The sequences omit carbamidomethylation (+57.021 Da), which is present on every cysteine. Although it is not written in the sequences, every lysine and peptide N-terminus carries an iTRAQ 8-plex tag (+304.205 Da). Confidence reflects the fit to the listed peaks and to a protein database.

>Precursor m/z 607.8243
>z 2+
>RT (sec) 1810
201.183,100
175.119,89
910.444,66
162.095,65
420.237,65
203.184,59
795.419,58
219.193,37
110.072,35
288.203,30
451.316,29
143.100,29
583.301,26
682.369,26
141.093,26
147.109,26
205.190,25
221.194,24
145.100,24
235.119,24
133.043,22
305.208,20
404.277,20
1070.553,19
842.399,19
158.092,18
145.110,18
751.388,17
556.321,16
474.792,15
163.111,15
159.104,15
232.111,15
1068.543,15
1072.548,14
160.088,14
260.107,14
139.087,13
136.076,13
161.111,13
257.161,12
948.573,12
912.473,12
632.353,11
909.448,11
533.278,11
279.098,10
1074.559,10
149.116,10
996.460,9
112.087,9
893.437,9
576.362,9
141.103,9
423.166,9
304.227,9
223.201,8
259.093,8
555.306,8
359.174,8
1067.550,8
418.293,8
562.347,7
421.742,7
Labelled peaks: imm R-NH3 (112.087); imm C(cam) (133.043); imm Y (136.076); y1-NH3 (158.092); y1 (175.119); y2-NH3 (257.161); int VCV (359.174); b1 (420.237); int YVC (423.166); a2 (555.306); b2 (583.301); y5 (632.353); b3 (682.369); y6 (795.419); b4 (842.399)
Proposed peptides:
#1 DYVCVVR | 0.99
Modifications: only the fixed ones
Elemental formula: C46[13C]7H87N14[15N]O15S
Calculated mass: 1213.6432 Da
Matched intensity: 28%
Cleavages seen: 5 of 6
Neutral mass: 1213.634 Da

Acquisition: The sample material stems from Homo sapiens. The sample: material: uterosacral ligament connective tissue. For digestion, trypsin was used. Instrument | Q Exactive.